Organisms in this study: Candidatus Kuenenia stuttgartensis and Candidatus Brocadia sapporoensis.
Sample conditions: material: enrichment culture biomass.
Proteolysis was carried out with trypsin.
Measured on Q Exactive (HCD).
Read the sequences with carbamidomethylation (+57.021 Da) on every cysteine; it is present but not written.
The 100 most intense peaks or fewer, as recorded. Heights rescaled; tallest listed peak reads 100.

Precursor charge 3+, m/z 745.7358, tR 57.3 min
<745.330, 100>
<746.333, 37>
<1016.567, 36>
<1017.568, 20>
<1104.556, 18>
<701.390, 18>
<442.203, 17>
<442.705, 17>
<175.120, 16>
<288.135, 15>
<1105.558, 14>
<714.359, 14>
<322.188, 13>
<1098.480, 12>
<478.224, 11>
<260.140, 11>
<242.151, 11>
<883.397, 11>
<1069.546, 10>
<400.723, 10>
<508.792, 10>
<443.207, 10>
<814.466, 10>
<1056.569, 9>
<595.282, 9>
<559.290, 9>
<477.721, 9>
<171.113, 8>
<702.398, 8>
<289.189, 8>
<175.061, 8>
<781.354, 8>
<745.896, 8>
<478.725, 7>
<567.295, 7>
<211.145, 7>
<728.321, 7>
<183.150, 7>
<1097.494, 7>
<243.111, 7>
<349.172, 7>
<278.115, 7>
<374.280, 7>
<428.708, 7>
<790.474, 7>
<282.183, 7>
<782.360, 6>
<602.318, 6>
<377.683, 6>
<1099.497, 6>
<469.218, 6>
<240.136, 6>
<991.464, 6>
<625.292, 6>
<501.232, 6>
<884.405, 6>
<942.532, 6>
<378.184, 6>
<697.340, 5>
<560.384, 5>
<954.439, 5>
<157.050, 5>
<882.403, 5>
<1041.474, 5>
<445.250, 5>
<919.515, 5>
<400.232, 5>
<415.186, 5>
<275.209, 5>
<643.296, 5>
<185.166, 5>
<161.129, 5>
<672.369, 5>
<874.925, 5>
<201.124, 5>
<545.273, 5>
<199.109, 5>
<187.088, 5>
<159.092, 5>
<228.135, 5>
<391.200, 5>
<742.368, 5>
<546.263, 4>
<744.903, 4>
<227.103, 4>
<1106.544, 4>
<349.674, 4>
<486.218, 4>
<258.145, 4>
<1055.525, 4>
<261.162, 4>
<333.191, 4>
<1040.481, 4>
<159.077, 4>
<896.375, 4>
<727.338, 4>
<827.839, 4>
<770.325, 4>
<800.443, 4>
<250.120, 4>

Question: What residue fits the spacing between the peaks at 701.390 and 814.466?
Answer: Spacing 113.076 -> leucine or isoleucine (L/I), residue mass 113.084.

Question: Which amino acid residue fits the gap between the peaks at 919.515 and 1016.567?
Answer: Taking the difference yields 97.052, in agreement with proline (P), residue mass 97.053.

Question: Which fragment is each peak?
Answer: 275.209 = y2 +KK, 374.280 = y3 +V, 560.384 = y5 +SV, 790.474 = y7 +TE, 919.515 = y8 +E, 1016.567 = y9 +P, 508.792 = y9++, 159.092 = b3++ +KTS, 602.318 = b6 +IGD, 701.390 = b7 +V, 814.466 = b8 +I, 942.532 = b9 +Q, 1056.569 = b10 +N, 714.359 = b13-H2O++, 289.189 = a3, 240.136 = int. SIG-H2O, 258.145 = int. SIG, 643.296 = int. PETESV, 702.398 = b7 13C, 1017.568 = y9 13C

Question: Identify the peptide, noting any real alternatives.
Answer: KTSIGDVIQNYPETESVVKK
Confidence: confident, 99%

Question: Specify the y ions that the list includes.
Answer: y2, y3, y5, y7, y8 and y9.

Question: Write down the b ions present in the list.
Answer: b3, b6, b7, b8, b9 and b10.